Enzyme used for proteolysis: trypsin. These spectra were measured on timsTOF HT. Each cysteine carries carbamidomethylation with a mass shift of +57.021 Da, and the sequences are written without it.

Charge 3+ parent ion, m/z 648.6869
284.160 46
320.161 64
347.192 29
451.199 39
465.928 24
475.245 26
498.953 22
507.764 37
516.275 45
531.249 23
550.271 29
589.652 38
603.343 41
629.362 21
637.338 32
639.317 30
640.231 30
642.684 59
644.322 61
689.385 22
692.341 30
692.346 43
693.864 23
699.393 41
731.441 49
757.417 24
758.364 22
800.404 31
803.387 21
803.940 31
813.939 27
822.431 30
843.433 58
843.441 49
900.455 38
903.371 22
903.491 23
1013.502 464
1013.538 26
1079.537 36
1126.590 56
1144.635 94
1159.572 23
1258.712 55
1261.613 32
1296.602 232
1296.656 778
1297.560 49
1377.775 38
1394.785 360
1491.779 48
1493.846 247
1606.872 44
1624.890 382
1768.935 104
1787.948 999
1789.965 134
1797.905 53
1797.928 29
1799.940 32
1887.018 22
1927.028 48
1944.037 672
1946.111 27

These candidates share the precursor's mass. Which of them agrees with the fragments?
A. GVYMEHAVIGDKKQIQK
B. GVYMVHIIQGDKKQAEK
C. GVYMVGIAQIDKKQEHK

It's B: GVYMVHIIQGDKKQAEK. Count the b and y ions that match: 7 for A, 18 for B and 9 for C.

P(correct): 99%
Ions assigned: 320.161 -> b3 | 347.192 -> y3 | 451.199 -> b4 | 475.245 -> y4 | 507.764 -> y9-NH3^2 | 516.275 -> y9^2 | 550.271 -> b5 | 603.343 -> y5 | 629.362 -> y11^2 | 642.684 -> p-H2O^3 | 689.385 -> y12-NH3^2 | 731.441 -> y6 | 800.404 -> b7 | 803.940 -> y14-H2O^2 | 903.491 -> y8 | 1013.538 -> y9-H2O | 1144.635 -> y10 | 1394.785 -> y12 | 1493.846 -> y13 | 1606.872 -> y14-H2O | 1624.890 -> y14 | 1787.948 -> y15 | 1797.928 -> b16 | 1887.018 -> y16 | 1944.037 -> p